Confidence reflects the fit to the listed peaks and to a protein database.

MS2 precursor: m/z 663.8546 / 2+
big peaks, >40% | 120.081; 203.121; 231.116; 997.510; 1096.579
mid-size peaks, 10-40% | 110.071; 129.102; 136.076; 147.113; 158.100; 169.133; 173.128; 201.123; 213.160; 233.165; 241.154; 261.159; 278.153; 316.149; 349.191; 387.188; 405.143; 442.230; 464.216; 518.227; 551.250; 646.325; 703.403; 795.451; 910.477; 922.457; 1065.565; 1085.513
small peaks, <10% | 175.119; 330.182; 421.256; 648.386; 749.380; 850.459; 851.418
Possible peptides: {"MVVSDFQVFVR": 0.90}
Mods: none
Chemical formula: C61H95N15O16S
Monoisotopic mass: 1325.6802 Da
Matched intensity: 49%
Cleavages seen: 7 of 10
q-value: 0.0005
Species: Rattus norvegicus
Neutral mass: 1325.695 Da
Order not shown by the fragments: M1-V2, Q7-V8, F9-V10
Fragment annotation: 120.081: imm. F; 175.119: y1; 203.121: a2; 231.116: b2; 330.182: b3; 421.256: y3; 648.386: y5; 795.451: y6; 910.477: y7; 997.510: y8; 1096.579: y9

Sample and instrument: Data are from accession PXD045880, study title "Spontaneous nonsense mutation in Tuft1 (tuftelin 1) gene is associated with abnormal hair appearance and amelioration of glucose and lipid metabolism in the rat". Material from Rattus norvegicus was analysed. Sample details: strain: BXH6 recombinant inbred; material: liver; genotype: Tuft1 nonsense mutant. Digestion: trypsin. MS instrument: Orbitrap Exploris 480 | fragmentation: HCD.